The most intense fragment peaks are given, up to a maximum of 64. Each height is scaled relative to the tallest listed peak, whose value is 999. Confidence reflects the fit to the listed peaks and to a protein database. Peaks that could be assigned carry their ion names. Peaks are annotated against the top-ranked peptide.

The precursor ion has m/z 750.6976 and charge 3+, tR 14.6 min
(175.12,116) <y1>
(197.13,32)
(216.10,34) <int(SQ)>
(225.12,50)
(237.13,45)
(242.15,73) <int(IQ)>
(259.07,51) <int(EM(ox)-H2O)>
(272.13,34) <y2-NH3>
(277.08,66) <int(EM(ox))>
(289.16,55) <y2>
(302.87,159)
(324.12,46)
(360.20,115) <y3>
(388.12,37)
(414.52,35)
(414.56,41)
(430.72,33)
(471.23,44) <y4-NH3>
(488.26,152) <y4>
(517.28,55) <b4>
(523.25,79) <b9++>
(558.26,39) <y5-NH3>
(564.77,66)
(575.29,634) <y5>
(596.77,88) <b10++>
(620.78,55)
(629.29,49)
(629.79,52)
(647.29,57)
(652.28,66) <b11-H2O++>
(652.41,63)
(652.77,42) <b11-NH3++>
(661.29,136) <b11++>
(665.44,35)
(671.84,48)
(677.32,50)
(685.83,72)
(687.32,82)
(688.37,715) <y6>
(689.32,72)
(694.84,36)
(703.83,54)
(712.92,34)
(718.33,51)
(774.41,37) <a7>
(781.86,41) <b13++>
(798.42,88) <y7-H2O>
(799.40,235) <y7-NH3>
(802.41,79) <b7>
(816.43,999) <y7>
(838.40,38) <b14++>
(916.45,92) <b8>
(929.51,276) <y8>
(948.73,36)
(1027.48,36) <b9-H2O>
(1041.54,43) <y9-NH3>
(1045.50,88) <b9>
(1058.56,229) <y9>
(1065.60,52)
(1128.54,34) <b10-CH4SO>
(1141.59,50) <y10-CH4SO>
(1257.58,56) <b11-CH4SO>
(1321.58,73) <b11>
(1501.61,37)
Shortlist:
- KKMEGDLNEM(ox)EIQLSQANR 99%
PTMs: oxidation on M10
Intensity explained: 77%
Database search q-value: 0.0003
Observed mass: 2249.071 Da
Residues whose order the peaks leave open: K1-E4, G5-L7

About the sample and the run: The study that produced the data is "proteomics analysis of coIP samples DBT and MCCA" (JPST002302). This sample is of Mus musculus origin. Experimental condition: treatment: anti-MCCA antibody pull-down. Proteolysis: trypsin. Peptides were fragmented with HCD and the spectra were recorded on Q Exactive.